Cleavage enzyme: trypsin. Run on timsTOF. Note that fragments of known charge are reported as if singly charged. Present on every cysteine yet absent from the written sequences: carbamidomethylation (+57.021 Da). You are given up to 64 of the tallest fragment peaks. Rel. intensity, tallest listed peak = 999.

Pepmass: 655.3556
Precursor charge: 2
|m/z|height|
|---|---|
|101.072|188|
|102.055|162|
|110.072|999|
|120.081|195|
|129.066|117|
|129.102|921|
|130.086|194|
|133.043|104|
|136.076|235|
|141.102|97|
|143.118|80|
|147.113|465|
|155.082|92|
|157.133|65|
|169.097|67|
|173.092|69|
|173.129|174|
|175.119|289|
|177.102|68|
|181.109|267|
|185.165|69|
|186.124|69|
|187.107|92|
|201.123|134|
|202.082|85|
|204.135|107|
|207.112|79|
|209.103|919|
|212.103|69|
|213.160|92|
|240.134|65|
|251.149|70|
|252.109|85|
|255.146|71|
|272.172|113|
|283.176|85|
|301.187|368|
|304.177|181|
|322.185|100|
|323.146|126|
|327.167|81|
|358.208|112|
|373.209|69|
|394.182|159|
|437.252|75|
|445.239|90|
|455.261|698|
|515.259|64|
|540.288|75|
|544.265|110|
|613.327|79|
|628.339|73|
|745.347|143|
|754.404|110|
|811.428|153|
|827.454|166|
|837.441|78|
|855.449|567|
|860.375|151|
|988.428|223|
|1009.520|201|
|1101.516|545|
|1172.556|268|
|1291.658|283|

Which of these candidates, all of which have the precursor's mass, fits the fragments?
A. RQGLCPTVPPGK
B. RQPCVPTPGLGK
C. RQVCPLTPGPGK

The answer is C, RQVCPLTPGPGK. The b and y ions that match come to 5 for A, 2 for B and 9 for C.

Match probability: 99%
Peak annotations: 147.113: y1; 204.135: y2; 301.187: y3; 358.208: y4; 455.261: y5; 544.265: b4; 754.404: b6; 855.449: b7; 1009.520: b9; 129.102: y1-H2O; 130.086: y1-NH3; 186.124: y2-H2O; 187.107: y2-NH3; 283.176: y3-H2O; 837.441: b7-H2O; 827.454: a7; 212.103: int GPG; 101.072: immonium Q; 133.043: immonium C(cam)